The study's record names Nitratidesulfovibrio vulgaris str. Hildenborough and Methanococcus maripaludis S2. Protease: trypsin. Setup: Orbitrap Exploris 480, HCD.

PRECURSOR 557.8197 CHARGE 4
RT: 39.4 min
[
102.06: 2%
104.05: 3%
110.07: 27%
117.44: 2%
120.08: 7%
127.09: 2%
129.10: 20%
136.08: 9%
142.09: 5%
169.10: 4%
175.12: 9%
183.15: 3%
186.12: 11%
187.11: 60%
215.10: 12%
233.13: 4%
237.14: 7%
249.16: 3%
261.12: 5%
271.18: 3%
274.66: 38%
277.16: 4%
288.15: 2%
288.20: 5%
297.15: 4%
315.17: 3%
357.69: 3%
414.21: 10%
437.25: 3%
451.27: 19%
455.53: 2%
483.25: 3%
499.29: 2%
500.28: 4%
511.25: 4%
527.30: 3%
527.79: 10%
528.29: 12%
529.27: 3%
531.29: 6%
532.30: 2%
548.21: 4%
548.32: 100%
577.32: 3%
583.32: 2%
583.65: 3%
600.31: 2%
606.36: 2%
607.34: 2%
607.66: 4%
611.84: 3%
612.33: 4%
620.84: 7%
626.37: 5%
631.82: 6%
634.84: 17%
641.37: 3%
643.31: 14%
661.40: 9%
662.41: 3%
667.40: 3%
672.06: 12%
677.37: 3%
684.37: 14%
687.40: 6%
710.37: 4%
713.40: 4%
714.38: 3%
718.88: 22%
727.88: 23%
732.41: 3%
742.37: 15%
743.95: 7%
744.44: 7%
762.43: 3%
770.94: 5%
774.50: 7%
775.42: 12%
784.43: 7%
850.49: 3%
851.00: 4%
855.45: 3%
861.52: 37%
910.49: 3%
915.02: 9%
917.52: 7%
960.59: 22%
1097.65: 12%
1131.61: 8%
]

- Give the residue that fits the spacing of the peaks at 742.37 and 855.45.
  A difference of 113.08 is observed; it matches leucine or isoleucine (L/I), residue mass 113.08.

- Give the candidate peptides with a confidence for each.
  DVGKENVLYIHVSLLPYIR [very high]

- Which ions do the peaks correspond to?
  548.32	y4
187.11	a2
274.66	y4^2
861.52	y7
110.07	imm(H)
727.88	b13^2
960.59	y8
718.88	b13-H2O^2
451.27	y3
634.84	b11^2
742.37	b7
684.37	b12^2
643.31	b6
215.10	b2
775.42	b14-H2O^2
672.06	y17^3
1097.65	y9
186.12	GK internal
414.21	YIH internal
136.08	imm(Y)
175.12	y1
661.40	y5
915.02	y15^2
1131.61	b10
743.95	y12^2
774.50	y6
237.14	HV internal
784.43	b14^2
531.29	y4-NH3
687.40	y11^2
288.20	y2
261.12	PY internal
851.00	y14^2 13C
233.13	PY-CO internal
511.25	b5-H2O
277.16	LY internal
249.16	LY-CO internal
850.49	y14^2
271.18	y2-NH3
855.45	b8
529.27	b5
527.30	LYIH internal
714.38	a7
437.25	IHVS internal
102.06	imm(E)